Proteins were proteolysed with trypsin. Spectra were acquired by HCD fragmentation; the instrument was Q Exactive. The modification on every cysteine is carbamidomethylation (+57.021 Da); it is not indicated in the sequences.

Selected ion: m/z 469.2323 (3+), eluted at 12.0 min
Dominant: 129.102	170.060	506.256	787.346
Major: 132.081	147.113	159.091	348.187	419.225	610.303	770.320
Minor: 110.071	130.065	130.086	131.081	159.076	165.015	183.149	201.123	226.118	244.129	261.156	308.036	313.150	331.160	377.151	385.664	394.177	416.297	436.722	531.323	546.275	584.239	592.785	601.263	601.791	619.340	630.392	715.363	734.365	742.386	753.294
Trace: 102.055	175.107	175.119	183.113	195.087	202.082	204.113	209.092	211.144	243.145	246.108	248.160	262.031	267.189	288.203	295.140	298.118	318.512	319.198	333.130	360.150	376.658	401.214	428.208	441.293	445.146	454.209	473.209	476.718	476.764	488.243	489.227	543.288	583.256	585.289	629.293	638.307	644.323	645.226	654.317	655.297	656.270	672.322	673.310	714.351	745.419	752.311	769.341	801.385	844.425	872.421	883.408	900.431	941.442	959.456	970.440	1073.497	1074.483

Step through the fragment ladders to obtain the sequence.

Precursor: m/z 469.2323; charge: 3+; neutral mass: 1404.675 Da.

Beginning at water plus a proton (19.018), read the y ions from the C-terminus:
y1 147.113: +128.095 = K
y2 261.156: +114.043 = N
y3 348.187: +87.031 = S
y4 419.225: +71.038 = A
y5 506.256: +87.031 = S
y6 619.340: +113.084 = L/I
y7 734.365: +115.025 = D
Final y -> MH+: 671.32 = a stretch that the mass alone does not identify

b ions in order from the N-terminus, measured from a proton (1.007):
b 585.289: +584.282 = a stretch that the mass alone does not identify
b 672.322: +87.033 = S
b 787.346: +115.024 = D
b 900.431: +113.085 = L/I

Together the steps give (584.282 Da)SDLSASNK, with each open stretch written as its mass. I and L are not distinguished.

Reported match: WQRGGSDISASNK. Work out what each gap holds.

WQRGG accounts for the 584.282 gap (calc. 584.282).
The peptide's calculated mass is 1404.675 Da.

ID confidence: firm
Peak identities:
* 147.113 = y1+
* 261.156 = y2+
* 131.081 = y2++
* 348.187 = y3+
* 419.225 = y4+
* 506.256 = y5+
* 619.340 = y6+
* 734.365 = y7+
* 546.275 = y11++
* 610.303 = y12++
* 585.289 = b5+
* 672.322 = b6+
* 787.346 = b7+
* 394.177 = b7++
* 900.431 = b8+
* 129.102 = y1-H2O+
* 130.086 = y1-NH3+
* 243.145 = y2-H2O+
* 244.129 = y2-NH3+
* 331.160 = y3-NH3+
* 401.214 = y4-H2O+
* 488.243 = y5-H2O+
* 489.227 = y5-NH3+
* 601.791 = y12-NH3++
* 298.118 = b2-NH3+
* 654.317 = b6-H2O+
* 655.297 = b6-NH3+
* 769.341 = b7-H2O+
* 770.320 = b7-NH3+
* 385.664 = b7-NH3++
* 883.408 = b8-NH3+
* 970.440 = b9-NH3+
* 644.323 = a6+
* 159.076 = int SA
* 183.113 = int IS-H2O
* 201.123 = int IS
* 202.082 = int SN
* 246.108 = int SAS
* 360.150 = int SASN
* 159.091 = immonium W